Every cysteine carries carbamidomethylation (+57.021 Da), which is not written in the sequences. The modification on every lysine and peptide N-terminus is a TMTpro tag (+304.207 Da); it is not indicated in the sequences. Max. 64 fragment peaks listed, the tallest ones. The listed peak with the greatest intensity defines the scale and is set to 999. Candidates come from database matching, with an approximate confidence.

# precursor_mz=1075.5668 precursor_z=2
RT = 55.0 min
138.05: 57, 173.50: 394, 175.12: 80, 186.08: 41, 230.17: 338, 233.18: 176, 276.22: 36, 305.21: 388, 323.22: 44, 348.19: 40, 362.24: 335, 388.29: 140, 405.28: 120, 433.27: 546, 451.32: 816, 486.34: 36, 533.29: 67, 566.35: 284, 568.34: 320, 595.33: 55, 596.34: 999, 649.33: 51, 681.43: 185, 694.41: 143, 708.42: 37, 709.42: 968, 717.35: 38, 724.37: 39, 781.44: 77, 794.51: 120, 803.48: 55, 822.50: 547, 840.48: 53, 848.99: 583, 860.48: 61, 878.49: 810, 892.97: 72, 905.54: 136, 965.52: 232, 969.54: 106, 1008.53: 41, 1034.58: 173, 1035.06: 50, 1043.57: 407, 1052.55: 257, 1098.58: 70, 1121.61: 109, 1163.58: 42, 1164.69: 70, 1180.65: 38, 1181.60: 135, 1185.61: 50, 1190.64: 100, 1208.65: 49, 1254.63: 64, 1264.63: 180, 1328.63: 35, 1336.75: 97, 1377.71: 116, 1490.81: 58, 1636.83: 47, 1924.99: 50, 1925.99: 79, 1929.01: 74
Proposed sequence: GAYLLM(+15.99)ESSPSQDK
Match confidence: 99%
Elemental formula: C81[13C]14H154N18[15N]4O31S; Theoretical neutral mass: 2149.1222 Da; Intensity explained: 75%; Bond coverage: 13 of 13; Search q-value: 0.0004; Taxon: Rattus norvegicus; Neutral mass: 2149.119 Da; Residues whose order the peaks leave open: none
Peak labels:
138.05: 57 (?), 173.50: 394 (?), 175.12: 80 (?), 186.08: 41 (?), 230.17: 338 (?), 233.18: 176 (?), 276.22: 36 (?), 305.21: 388 (whole tag), 323.22: 44 (?), 348.19: 40 (internal AYL), 362.24: 335 (b1), 388.29: 140 (?), 405.28: 120 (a2), 433.27: 546 (b2), 451.32: 816 (y1), 486.34: 36 (?), 533.29: 67 (?), 566.35: 284 (y2), 568.34: 320 (a3), 595.33: 55 (?), 596.34: 999 (b3), 649.33: 51 (?), 681.43: 185 (a4), 694.41: 143 (y3), 708.42: 37 (?), 709.42: 968 (b4), 717.35: 38 (?), 724.37: 39 (?), 781.44: 77 (y4), 794.51: 120 (a5), 803.48: 55 (?), 822.50: 547 (b5), 840.48: 53 (?), 848.99: 583 (?), 860.48: 61 (y5-H2O), 878.49: 810 (y5), 892.97: 72 (?), 905.54: 136 (b6-CH4SO), 965.52: 232 (y6), 969.54: 106 (b6), 1008.53: 41 (?), 1034.58: 173 (b7-CH4SO), 1035.06: 50 (?), 1043.57: 407 (p-CH4SO²⁺), 1052.55: 257 (y7), 1098.58: 70 (b7), 1121.61: 109 (b8-CH4SO), 1163.58: 42 (y8-H2O), 1164.69: 70 (?), 1180.65: 38 (?), 1181.60: 135 (y8), 1185.61: 50 (b8), 1190.64: 100 (?), 1208.65: 49 (b9-CH4SO), 1254.63: 64 (b9-H2O), 1264.63: 180 (y9-CH4SO), 1328.63: 35 (y9), 1336.75: 97 (?), 1377.71: 116 (y10-CH4SO), 1490.81: 58 (y11-CH4SO), 1636.83: 47 (?), 1924.99: 50 (?), 1925.99: 79 (?), 1929.01: 74 (?)

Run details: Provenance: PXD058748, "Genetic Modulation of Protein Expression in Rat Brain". Sampled organism(s): Rattus norvegicus. The sample: material: whole brain. Proteins were proteolysed with trypsin. Setup: Orbitrap Fusion, HCD.